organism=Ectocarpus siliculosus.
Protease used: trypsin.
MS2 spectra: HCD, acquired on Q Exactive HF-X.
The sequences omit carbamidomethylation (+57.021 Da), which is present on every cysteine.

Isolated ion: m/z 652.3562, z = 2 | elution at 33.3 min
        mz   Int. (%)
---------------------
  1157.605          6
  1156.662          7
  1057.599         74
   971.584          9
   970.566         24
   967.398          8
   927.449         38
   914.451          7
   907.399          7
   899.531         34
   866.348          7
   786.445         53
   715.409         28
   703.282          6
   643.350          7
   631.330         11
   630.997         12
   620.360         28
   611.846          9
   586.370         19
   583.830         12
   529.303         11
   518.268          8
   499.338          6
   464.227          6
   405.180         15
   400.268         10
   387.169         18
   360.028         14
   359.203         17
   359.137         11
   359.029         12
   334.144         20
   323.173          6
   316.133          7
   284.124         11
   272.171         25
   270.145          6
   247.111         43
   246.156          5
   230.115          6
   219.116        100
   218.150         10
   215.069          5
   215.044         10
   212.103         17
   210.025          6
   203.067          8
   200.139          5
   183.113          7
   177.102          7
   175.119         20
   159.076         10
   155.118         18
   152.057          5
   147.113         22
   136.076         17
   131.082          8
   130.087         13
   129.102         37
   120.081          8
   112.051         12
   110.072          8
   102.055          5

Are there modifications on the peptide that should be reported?
Yes. Modification entry: oxidation on M1.

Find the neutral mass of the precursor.
The expression (m/z − 1.00728) × 2 evaluates to 1302.698 Da.

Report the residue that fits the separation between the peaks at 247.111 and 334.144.
The two peaks differ by 87.033; this matches serine (S), residue mass 87.032.

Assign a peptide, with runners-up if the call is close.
{"M(ox)VSALAESVKPR": 0.99}

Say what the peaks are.
175.119 [y1], 272.171 [y2], 400.268 [y3], 499.338 [y4], 586.370 [y5], 715.409 [y6], 786.445 [y7], 899.531 [y8], 970.566 [y9], 1057.599 [y10], 529.303 [y10 2+], 1156.662 [y11], 247.111 [b2], 334.144 [b3], 405.180 [b4], 518.268 [b5], 183.113 [b2-CH4SO], 270.145 [b3-CH4SO], 316.133 [b3-H2O], 387.169 [b4-H2O], 219.116 [a2], 620.360 [parent-CH4SO 2+], 643.350 [parent-H2O 2+], 131.082 [internal SA-CO], 159.076 [internal SA], 102.055 [E immonium]

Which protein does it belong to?
Chalcone Isomerase (CHI, D7FP06), residues 132 to 143.

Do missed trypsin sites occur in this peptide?
Zero missed sites.

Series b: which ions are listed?
b2, b3, b4 and b5.